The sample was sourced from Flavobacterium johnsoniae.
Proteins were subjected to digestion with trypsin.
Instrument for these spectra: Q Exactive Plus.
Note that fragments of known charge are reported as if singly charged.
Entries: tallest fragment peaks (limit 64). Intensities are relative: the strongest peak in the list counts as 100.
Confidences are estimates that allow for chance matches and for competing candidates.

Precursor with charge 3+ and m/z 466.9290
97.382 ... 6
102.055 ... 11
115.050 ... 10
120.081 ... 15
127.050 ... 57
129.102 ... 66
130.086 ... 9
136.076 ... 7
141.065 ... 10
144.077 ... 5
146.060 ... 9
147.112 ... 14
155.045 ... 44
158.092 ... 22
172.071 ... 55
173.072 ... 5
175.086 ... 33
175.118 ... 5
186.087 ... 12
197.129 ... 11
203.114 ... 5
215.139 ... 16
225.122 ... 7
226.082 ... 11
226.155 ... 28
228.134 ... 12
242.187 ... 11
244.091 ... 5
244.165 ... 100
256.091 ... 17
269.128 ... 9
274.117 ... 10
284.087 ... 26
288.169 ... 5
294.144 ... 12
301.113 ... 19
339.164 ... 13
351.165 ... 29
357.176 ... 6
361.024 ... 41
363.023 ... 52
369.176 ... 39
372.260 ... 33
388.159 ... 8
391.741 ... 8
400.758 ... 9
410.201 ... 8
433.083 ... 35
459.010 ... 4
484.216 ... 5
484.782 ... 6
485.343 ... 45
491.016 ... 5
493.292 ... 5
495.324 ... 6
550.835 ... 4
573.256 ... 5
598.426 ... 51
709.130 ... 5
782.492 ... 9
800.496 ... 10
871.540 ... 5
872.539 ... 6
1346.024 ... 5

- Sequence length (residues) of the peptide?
  Number of residues: 12.

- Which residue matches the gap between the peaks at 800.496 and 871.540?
  That is a gap of 71.044, so it matches alanine (A) (residue mass 71.037).

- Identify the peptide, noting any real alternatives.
  GNELNAW(+15.99)ILKPK (probable)

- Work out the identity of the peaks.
  y2	244.17
y1-H2O	129.10
b2	172.07
y5	598.43
y4	485.34
b2-NH3	155.05
y3	372.26
y2-H2O	226.16
b3-NH3	284.09
b3	301.11
y1	147.11
int. NEL-H2O	339.16
imm. E	102.06
y6	800.50
y1-NH3	130.09
y6²⁺	400.76
int. NAW(+15.99)	388.16
int. NEL	357.18
y8-NH3²⁺	484.78
a2	144.08
y8²⁺	493.29
y7	871.54

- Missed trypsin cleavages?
  It has none.